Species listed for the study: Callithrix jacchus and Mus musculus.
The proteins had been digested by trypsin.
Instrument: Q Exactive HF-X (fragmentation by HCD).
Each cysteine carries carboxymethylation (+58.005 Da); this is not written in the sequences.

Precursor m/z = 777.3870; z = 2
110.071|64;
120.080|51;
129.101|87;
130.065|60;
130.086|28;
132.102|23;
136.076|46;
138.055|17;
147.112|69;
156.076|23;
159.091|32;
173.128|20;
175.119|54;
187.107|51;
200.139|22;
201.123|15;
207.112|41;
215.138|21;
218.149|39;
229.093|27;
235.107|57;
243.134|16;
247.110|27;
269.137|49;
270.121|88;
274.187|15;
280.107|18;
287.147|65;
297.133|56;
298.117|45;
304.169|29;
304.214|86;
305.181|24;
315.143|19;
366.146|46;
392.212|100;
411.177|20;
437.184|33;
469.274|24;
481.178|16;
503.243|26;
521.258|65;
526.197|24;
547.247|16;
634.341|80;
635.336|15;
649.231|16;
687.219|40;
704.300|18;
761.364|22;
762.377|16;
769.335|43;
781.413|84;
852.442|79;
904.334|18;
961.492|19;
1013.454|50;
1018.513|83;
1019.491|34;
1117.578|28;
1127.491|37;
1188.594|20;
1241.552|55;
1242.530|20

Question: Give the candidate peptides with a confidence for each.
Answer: AYMAVGSLTINEER
Confidence: 0.99

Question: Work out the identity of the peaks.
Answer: 1018.513 -> y9; 235.107 -> b2; 175.119 -> y1; 136.076 -> immonium Y; 366.146 -> b3; 207.112 -> a2; 437.184 -> b4; 1117.578 -> y10; 961.492 -> y8; 547.247 -> y4
Likely also present: QWNNCAFLESSAK, 2+, precursor 778.34. Ions: 147.112 -> y1; 218.149 -> y2; 305.181 -> y3; 315.143 -> b2; 392.212 -> y4; 521.258 -> y5; 634.341 -> y6; 852.442 -> y8; 1013.454 -> y9